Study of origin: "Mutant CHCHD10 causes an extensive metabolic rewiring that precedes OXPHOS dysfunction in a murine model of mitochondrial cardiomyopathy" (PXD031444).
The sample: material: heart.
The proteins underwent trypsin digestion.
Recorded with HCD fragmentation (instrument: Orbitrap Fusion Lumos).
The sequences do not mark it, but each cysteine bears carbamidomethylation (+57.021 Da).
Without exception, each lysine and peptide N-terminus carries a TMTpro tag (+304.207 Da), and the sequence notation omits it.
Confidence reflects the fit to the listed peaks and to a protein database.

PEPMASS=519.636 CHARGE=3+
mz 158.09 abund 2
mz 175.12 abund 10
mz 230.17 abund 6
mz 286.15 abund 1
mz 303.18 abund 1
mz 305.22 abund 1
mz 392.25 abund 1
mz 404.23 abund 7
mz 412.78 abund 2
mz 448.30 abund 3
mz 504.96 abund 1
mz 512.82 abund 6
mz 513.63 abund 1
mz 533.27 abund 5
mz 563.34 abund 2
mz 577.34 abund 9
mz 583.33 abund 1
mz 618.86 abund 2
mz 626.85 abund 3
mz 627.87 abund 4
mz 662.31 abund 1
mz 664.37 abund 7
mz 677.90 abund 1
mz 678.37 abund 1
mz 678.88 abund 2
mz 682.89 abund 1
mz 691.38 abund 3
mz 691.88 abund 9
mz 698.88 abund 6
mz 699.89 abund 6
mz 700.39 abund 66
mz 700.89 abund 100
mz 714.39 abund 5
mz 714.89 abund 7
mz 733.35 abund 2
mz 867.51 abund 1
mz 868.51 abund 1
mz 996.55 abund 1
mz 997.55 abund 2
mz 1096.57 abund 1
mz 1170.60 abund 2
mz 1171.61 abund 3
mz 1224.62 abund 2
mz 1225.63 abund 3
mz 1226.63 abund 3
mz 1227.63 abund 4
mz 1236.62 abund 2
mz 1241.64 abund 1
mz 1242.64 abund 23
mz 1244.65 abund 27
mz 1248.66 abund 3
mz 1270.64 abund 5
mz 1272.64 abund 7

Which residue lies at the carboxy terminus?
Residue: arginine (R).

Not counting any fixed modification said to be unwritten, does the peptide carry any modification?
No, nothing to report.

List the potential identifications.
SKAEETQR
Certainty: confident, 99%

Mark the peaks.
y1+ (175.12); y2+ (303.18); y3+ (404.23); y4+ (533.27); y5+ (662.31); y6+ (733.35); y7++ (583.33); b1+ (392.25); b2++ (412.78); b3++ (448.30); b4++ (512.82); b5++ (577.34); b6++ (627.87); y1-NH3+ (158.09); y2-NH3+ (286.15); b6-H2O++ (618.86); b7-H2O++ (682.89); precursor-H2O+++ (513.63); tag ion (305.22)

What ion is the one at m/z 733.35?
m/z 733.35 is assigned as y6+, that is, the last 6 residues (AEETQR), charge 1+.

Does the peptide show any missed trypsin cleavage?
1, after K2.

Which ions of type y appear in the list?
y1, y2, y3, y4, y5, y6 and y7.

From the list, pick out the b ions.
b1, b2, b3, b4, b5 and b6.